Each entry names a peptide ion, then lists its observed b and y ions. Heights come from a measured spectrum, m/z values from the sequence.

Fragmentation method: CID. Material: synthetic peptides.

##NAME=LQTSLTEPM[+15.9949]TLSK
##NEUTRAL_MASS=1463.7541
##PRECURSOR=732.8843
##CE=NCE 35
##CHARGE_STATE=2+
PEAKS
234.145 3 y2
242.150 13 b2
343.198 8 b3
347.229 2 y3
430.230 2 b4
448.277 3 y4
543.314 15 b5
612.313 6 y11++
644.361 8 b6
676.342 6 y12++
692.365 85 y6
773.404 17 b7
821.407 36 y7
922.455 100 y8
1017.492 3 b9
1035.539 20 y9
1118.540 2 b10
1122.571 33 y10
1223.619 83 y11
1231.624 13 b11
1318.656 3 b12
//

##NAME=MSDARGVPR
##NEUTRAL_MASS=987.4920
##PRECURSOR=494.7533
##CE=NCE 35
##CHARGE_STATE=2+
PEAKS
175.119 3 y1
272.172 5 y2
328.204 100 y6++
371.240 1 y3
385.717 6 y7++
428.262 10 y4
429.233 3 y8++
561.245 3 b5
618.266 1 b6
717.335 9 b7
814.388 2 b8
//

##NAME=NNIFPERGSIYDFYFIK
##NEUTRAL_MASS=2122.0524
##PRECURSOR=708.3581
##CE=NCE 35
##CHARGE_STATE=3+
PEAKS
229.093 5 b2
342.177 14 b3
489.246 3 b4
498.247 1 y7++
564.793 2 b10++
646.325 1 b11++
717.397 2 y5
817.914 46 y13++
832.424 3 y6
891.448 100 y14++
932.439 2 b15++
947.991 38 y15++
988.981 2 b16++
995.487 6 y7
//

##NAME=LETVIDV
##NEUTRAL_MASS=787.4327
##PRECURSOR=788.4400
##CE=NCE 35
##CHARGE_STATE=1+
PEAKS
243.134 7 b2
344.182 11 b3
346.197 5 y3
443.250 48 b4
445.266 5 y4
546.313 16 y5
556.334 79 b5
671.361 100 b6
//

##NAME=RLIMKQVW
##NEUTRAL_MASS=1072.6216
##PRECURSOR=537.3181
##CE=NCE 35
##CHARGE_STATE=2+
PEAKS
205.097 45 y1
257.662 1 b4++
270.192 3 b2
304.166 22 y2
321.710 3 b5++
383.277 22 b3
385.739 13 b6++
402.725 2 y6++
432.224 3 y3
435.273 100 b7++
459.267 4 y7++
514.317 78 b4
560.319 5 y4
642.412 50 b5
691.360 4 y5
770.471 39 b6
804.444 2 y6
869.539 47 b7
917.528 1 y7
//

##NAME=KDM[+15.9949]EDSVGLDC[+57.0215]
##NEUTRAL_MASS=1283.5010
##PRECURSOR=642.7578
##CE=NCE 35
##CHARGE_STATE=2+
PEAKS
294.075 64 y2
391.165 2 b3
407.159 7 y3
464.181 50 y4
496.224 4 b9++
520.207 4 b4
553.737 7 b10++
563.249 13 y5
635.234 4 b5
650.281 6 y6
722.266 12 b6
765.308 5 y7
821.335 83 b7
878.356 13 b8
894.351 2 y8
991.440 100 b9
1106.467 42 b10
//

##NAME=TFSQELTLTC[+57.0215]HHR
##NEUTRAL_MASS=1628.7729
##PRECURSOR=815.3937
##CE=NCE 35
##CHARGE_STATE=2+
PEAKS
249.123 2 b2
312.178 15 y2
336.155 1 b3
449.237 15 y3
462.727 1 y7++
464.214 2 b4
519.269 5 y8++
583.790 5 y9++
593.257 10 b5
609.267 47 y4
647.820 10 y10++
659.808 2 b11++
691.336 65 y11++
706.341 8 b6
710.315 88 y5
728.338 2 b12++
764.870 9 y12++
823.399 43 y6
920.472 6 b8
924.447 100 y7
1021.520 3 b9
1037.531 59 y8
1166.573 29 y9
1181.551 2 b10
1294.632 6 y10
1318.610 20 b11
1381.664 10 y11
1455.669 22 b12
//

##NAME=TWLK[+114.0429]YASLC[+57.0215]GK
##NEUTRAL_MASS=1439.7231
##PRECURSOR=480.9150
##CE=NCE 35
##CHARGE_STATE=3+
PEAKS
147.113 2 y1
204.134 4 y2
282.644 6 y5++
288.134 35 b2
318.163 7 y6++
322.182 10 b4++
364.165 11 y3
399.694 11 y7++
401.218 15 b3
403.713 8 b5++
439.232 31 b6++
520.763 12 y8++
539.290 3 b8++
564.281 53 y5
577.305 100 y9++
619.305 4 b9++
635.318 15 y6
643.356 9 b4
647.816 2 b10++
670.345 4 y10++
798.381 4 y7
806.420 4 b5
877.457 3 b6
//

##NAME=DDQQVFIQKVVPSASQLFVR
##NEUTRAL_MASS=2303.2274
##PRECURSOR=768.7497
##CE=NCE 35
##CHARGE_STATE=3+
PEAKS
274.187 2 y2
421.256 5 y3
487.178 1 b4
502.780 37 y9++
534.340 3 y4
552.314 14 y10++
586.247 8 b5
601.314 28 b10++
601.848 27 y11++
650.848 79 b11++
662.398 3 y5
665.896 2 y12++
699.375 1 b12++
729.925 2 y13++
733.315 5 b6
742.891 1 b13++
749.430 9 y6
786.467 2 y14++
820.468 4 y7
821.925 3 b15++
846.399 2 b7
860.001 10 y15++
885.955 3 b16++
907.500 5 y8
909.535 3 y16++
942.497 9 b17++
973.565 2 y17++
974.458 3 b8
1004.552 100 y9
1016.031 8 b18++
1065.565 12 b19++
1102.553 2 b9
1103.621 7 y10
1201.621 7 b10
1202.689 5 y11
1300.690 18 b11
//

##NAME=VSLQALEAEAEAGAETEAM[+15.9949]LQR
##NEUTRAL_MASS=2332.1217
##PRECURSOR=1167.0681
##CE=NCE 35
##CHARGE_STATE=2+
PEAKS
416.262 4 y3
428.250 1 b4
499.287 4 b5
563.297 8 y4
612.372 3 b6
634.334 12 y5
696.825 5 y13++
741.414 5 b7
763.377 11 y6
796.865 1 y15++
812.451 7 b8
864.424 30 y7
917.928 1 y17++
941.494 14 b9
953.447 3 y18++
993.467 37 y8
1012.531 17 b10
1017.476 5 y19++
1064.504 26 y9
1074.018 3 y20++
1121.526 100 y10
1141.573 23 b11
1192.563 55 y11
1212.611 24 b12
1269.632 10 b13
1321.605 37 y12
1340.669 17 b14
1392.642 34 y13
1469.712 14 b15
1521.685 26 y14
1570.760 8 b16
1592.722 20 y15
1699.802 5 b17
1721.765 11 y16
1770.839 4 b18
1834.849 4 y17
1905.886 4 y18
1917.875 6 b19
//

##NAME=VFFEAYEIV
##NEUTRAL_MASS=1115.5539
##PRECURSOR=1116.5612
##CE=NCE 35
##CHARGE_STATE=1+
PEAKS
594.313 3 y5
723.356 2 y6
757.356 5 b6
870.424 6 y7
886.398 29 b7
999.482 100 b8
1017.493 2 y8
//

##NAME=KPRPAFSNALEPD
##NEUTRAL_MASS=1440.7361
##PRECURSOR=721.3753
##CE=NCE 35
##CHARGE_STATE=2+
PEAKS
231.098 11 y2
382.256 1 b3
485.267 3 b9++
541.809 11 b10++
550.346 1 b5
606.330 100 b11++
654.857 7 b12++
657.328 3 y12++
697.414 2 b6
898.489 1 b8
969.526 3 b9
1082.611 11 b10
1211.653 43 b11
1216.596 3 y11
//

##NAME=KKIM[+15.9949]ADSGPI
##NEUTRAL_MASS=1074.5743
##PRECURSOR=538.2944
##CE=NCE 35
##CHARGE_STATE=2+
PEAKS
229.155 72 y2
257.197 5 b2
286.176 11 y3
352.194 6 b6++
370.281 14 b3
373.208 37 y4
395.710 3 b7++
424.221 7 b8++
472.747 60 b9++
474.247 12 y9++
488.235 22 y5
517.317 24 b4
559.272 7 y6
588.354 14 b5
703.381 100 b6
706.308 10 y7
790.413 16 b7
819.392 10 y8
847.434 62 b8
947.487 12 y9
//

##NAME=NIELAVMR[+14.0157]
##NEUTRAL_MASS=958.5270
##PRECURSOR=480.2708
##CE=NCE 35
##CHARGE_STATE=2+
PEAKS
189.135 7 y1
228.134 32 b2
245.644 1 y4++
302.186 3 y5++
320.175 11 y2
357.177 14 b3
366.707 2 y6++
419.243 11 y3
423.249 11 y7++
470.261 33 b4
490.281 22 y4
541.298 9 b5
603.365 24 y5
640.366 7 b6
732.407 100 y6
771.407 5 b7
//